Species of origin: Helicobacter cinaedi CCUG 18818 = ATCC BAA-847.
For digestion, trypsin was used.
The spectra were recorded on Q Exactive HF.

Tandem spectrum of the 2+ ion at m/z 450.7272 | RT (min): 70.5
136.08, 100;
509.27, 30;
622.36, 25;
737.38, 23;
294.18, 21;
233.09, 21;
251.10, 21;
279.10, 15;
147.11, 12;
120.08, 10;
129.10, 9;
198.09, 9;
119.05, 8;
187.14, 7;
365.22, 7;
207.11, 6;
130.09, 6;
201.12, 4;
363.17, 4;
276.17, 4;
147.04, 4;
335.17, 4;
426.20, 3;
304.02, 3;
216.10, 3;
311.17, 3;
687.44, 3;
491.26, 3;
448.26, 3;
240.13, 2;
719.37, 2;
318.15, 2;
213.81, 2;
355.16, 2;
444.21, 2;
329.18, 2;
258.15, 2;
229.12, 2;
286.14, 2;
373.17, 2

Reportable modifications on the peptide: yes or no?
No, nothing to report.

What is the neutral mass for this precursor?
The value is 899.440 Da, the product of (m/z − 1.00728) and 2.

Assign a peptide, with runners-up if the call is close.
1. YDIGSAFK (confidence 99%)

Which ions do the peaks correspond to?
ion	m/z
immonium F	120.08
y1-H2O	129.10
y1-NH3	130.09
immonium Y	136.08
y1	147.11
int GSA-H2O	198.09
int DI-CO	201.12
int GSA	216.10
int DI	229.12
int IGS-H2O	240.13
a2	251.10
int IGS	258.15
y2-H2O	276.17
b2	279.10
int DIG	286.14
y2	294.18
int IGSA	329.18
int GSAF	363.17
y3	365.22
int DIGS	373.17
y5-H2O	491.26
y5	509.27
y6	622.36
y7-H2O	719.37
y7	737.38

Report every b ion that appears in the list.
b2.

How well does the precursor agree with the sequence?
The m/z calculates to 450.7267, so the error is +1.1 ppm.

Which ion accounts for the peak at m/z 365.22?
The m/z 365.22 peak is y3, meaning the last 3 residues (AFK), charge 1+.

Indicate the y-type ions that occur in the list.
y1, y2, y3, y5, y6 and y7.